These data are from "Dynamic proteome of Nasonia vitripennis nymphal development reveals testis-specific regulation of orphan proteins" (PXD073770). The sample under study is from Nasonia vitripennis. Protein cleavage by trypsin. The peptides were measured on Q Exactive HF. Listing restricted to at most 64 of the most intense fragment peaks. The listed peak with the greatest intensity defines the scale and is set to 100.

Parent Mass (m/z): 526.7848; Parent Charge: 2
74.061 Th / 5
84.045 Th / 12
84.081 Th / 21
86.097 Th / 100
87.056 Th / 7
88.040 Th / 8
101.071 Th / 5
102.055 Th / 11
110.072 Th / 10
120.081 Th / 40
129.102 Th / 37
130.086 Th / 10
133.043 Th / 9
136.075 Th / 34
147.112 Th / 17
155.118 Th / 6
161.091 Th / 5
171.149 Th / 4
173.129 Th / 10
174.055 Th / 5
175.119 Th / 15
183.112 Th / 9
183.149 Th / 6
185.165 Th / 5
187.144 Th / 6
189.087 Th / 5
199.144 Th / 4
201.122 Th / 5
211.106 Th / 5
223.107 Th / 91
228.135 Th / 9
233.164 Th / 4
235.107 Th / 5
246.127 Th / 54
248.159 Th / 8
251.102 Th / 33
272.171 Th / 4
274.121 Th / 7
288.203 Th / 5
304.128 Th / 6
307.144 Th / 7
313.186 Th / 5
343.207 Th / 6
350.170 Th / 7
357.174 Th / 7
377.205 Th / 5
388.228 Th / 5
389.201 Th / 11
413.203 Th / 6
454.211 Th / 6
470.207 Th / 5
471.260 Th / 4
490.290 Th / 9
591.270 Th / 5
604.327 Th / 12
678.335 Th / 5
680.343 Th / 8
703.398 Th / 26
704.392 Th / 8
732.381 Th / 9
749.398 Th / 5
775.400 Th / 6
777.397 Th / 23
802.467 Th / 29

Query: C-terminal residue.
Lysine (K).

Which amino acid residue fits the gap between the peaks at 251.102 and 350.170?
Spacing 99.068 -> valine (V), residue mass 99.068.

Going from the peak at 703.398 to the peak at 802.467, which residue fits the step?
The spacing of 99.069 matches valine (V), whose residue mass is 99.068.

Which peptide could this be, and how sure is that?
{"SYVVNLETK": "99%"}

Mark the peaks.
mz,ion
147.11,y1
248.16,y2
377.21,y3
490.29,y4
604.33,y5
703.40,y6
802.47,y7
251.10,b2
350.17,b3
129.10,y1-H2O
130.09,y1-NH3
223.11,a2
171.15,internal VV-CO
199.14,internal VV
228.14,internal NL
313.19,internal VVN
357.17,internal NLE
74.06,Imm-T
84.05,Imm-E-H2O
84.08,Imm-K-NH3
86.10,Imm-L/I
87.06,Imm-N
102.06,Imm-E
136.08,Imm-Y

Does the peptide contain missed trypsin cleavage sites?
None.

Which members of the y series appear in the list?
y1, y2, y3, y4, y5, y6 and y7.

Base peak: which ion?
The peak at m/z 86.097 belongs to Imm-L/I, i.e. the immonium ion of leucine or isoleucine.

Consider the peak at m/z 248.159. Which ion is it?
m/z 248.159 is identified as y2, representing the last 2 residues (TK), charge 1+.